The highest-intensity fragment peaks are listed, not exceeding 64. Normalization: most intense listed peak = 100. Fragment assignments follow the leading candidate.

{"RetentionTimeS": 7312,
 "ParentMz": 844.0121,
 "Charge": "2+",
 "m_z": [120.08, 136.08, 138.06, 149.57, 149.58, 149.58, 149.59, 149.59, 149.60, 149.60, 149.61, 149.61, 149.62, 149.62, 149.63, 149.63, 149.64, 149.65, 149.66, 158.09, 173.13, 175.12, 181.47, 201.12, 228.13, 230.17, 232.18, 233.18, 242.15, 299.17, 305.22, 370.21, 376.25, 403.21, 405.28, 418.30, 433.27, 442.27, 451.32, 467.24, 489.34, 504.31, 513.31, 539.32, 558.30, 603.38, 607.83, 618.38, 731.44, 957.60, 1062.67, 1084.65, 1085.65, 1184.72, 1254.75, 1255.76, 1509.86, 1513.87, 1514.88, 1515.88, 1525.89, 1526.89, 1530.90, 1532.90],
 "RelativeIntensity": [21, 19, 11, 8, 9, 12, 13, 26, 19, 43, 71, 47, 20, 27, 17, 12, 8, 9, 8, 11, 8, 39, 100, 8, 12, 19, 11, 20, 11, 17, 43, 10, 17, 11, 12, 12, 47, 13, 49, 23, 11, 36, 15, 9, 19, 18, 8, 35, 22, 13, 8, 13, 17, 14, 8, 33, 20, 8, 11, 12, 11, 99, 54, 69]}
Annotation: 158.09 -> y1-NH3 | 175.12 -> y1 | 305.22 -> whole tag | 405.28 -> a1 | 433.27 -> b1 | 504.31 -> b2 | 603.38 -> b3 | 731.44 -> b4 | 957.60 -> b6 | 1084.65 -> y9 | 1085.65 -> y9 M+1 | 1254.75 -> y11
Rank 1: [+304.2071]-QAVQILQQVTVR (confident, 99%)
Mods: a TMTpro tag on the N-terminus; Elemental formula: C68[13C]7H132N20[15N]2O21; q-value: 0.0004; Order not fixed by the main ion series: Q7-V11

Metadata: The study's record names Homo sapiens and Mus musculus. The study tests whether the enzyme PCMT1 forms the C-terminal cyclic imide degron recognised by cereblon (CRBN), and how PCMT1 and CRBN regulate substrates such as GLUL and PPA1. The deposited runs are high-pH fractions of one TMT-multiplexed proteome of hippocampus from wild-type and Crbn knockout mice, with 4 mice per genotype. The peptides result from digestion with trypsin. Measured on Orbitrap Eclipse (HCD).